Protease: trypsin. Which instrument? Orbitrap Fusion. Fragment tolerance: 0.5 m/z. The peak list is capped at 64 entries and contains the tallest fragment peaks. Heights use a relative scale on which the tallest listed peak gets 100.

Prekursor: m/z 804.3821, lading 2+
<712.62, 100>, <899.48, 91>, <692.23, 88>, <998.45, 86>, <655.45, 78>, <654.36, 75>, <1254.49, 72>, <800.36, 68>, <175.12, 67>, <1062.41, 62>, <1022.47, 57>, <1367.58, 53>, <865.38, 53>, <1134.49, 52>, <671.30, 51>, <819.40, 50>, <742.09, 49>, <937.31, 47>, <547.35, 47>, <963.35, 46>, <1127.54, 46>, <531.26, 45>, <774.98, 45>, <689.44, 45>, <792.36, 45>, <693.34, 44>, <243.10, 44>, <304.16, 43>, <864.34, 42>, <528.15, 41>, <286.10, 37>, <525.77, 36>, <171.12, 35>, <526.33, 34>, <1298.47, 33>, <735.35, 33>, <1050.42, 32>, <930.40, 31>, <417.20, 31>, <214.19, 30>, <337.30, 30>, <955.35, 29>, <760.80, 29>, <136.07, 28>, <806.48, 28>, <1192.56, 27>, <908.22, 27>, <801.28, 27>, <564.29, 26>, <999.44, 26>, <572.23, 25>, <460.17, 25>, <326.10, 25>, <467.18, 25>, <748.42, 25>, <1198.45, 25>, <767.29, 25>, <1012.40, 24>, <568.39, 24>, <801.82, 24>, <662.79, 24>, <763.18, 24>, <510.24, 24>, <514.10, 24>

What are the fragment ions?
{"y1": 175.12, "y4": 531.26, "y6": 735.35, "y7": 864.34, "y8": 963.35, "y9": 1062.41, "y13++": 760.80, "b3": 304.16, "b4": 417.20, "b9": 930.40, "y4-NH3": 514.10, "b2-H2O": 171.12, "b3-H2O": 286.10, "b5-H2O": 528.15}

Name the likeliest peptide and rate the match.
1. STDLEVVEGM[+15.9949]QIDR: 99%

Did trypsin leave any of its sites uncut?
Count: 0.

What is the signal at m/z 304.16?
m/z 304.16 is labelled b3, which refers to the first 3 residues (STD), charge 1+.

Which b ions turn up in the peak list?
b3, b4 and b9.

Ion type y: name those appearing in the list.
y1, y4, y6, y7, y8, y9 and y13.